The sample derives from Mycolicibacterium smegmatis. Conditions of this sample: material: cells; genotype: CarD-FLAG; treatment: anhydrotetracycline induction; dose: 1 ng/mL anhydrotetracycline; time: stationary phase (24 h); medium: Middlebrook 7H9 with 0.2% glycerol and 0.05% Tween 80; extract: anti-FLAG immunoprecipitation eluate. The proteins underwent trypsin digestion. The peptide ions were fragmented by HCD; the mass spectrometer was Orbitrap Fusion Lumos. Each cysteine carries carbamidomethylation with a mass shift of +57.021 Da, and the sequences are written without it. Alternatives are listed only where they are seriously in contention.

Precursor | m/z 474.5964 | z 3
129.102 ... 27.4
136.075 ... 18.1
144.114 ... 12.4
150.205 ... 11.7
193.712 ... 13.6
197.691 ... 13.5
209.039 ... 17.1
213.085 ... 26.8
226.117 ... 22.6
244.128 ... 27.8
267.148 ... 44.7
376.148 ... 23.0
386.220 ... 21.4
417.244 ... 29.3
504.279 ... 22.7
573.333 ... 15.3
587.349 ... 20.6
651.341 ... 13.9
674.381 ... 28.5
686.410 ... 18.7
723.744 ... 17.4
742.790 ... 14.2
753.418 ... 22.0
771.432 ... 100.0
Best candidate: FFDKIPSGLLER, strong, 90%
Molecular formula: C67H104N16O18
Precursor error: -2.9 ppm
Bonds covered: 4 of 11
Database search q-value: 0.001
Observed mass: 1420.767 Da
Stretches of unproven order: F1-I5, G8-L9, L10-R12
Interpreted peaks:
m/z 244.13: int DK
m/z 267.15: a2
m/z 386.22: y7(2+)
m/z 417.24: y3
m/z 504.28: int FDKI
m/z 587.35: y5
m/z 674.38: y6
m/z 753.42: y7-H2O
m/z 771.43: y7